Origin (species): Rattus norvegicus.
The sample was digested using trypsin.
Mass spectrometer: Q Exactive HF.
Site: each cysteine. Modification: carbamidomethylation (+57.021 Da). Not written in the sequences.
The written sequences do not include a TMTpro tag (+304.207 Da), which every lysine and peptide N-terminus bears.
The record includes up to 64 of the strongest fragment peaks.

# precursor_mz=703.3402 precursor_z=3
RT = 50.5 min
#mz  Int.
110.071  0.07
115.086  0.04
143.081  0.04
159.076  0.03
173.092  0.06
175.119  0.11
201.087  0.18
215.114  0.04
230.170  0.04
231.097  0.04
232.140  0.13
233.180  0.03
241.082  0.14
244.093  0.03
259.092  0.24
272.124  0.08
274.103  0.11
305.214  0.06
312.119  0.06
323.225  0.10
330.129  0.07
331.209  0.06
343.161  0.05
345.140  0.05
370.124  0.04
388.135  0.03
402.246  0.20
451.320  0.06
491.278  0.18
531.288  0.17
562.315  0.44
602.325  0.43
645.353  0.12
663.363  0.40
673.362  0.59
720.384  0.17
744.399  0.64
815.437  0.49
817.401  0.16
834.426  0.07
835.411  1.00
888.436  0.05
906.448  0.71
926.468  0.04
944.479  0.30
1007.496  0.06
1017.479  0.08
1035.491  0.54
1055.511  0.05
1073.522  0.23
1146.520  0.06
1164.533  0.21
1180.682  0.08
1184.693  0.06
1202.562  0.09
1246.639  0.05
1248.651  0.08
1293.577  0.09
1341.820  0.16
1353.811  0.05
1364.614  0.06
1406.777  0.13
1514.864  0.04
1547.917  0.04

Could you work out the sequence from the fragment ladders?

With m/z 703.3402 and charge 3+, the precursor has a neutral mass of 2106.999 Da.

y ladder, read from the C-terminal end, beginning with water plus a proton (19.018):
y1 175.119: +156.101 = R
y2 232.140: +57.021 = G
y3 331.209: +99.069 = V
y4 402.246: +71.037 = A
y5 531.288: +129.042 = E
y6 602.325: +71.037 = A
y7 673.362: +71.037 = A
y8 744.399: +71.037 = A
y9 815.437: +71.038 = A
y10 944.479: +129.042 = E
y11 1073.522: +129.043 = E
y12 1202.562: +129.040 = E
MH+ - last y ion: 905.44 = an unresolved gap

From the N-terminus, the b series, with one proton (1.007) as its origin:
b? 491.278: +490.271 = possibly W, or A + D, or E + G, after taking off the terminal +304.21 (order not shown)
b? 562.315: +71.037 = A
b? 663.363: +101.048 = T
b? 720.384: +57.021 = G
b? 835.411: +115.027 = D
b? 906.448: +71.037 = A
b? 1035.491: +129.043 = E
b? 1164.533: +129.042 = E
b? 1293.577: +129.044 = E
b? 1364.614: +71.037 = A

That gives <gap 490.271>ATGDAEEEAAAAEAVGR; these steps do not settle the rest.

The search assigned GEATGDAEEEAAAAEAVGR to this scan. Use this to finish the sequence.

490.271: [TMTpro]-GE, 490.271 by calculation
The whole peptide comes to 2106.999 Da, against 2106.999 measured.

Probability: 0.99
Ions assigned: 115.086 (int. AA-CO), 143.081 (int. AA), 159.076 (int. TG), 173.092 (int. AT), 175.119 (y1), 201.087 (int. EA), 215.114 (y2-NH3), 231.097 (int. EE-CO), 232.140 (y2), 241.082 (int. EE-H2O), 244.093 (int. GDA), 259.092 (int. EE), 272.124 (int. EAA), 274.103 (int. TGD), 305.214 (cleaved tag), 312.119 (int. AEE-H2O), 330.129 (int. AEE), 331.209 (y3), 343.161 (int. EAAA), 345.140 (int. ATGD), 370.124 (int. EEE-H2O), 388.135 (int. EEE), 402.246 (y4), 491.278 (b2), 531.288 (y5), 562.315 (b3), 602.325 (y6), 645.353 (b4-H2O), 663.363 (b4), 673.362 (y7), 720.384 (b5), 744.399 (y8), 815.437 (y9), 817.401 (b6-H2O), 835.411 (b6), 888.436 (b7-H2O), 906.448 (b7), 926.468 (y10-H2O), 944.479 (y10), 1007.496 (a8), 1017.479 (b8-H2O), 1035.491 (b8), 1055.511 (y11-H2O), 1073.522 (y11), 1146.520 (b9-H2O), 1164.533 (b9), 1202.562 (y12), 1293.577 (b10), 1364.614 (b11)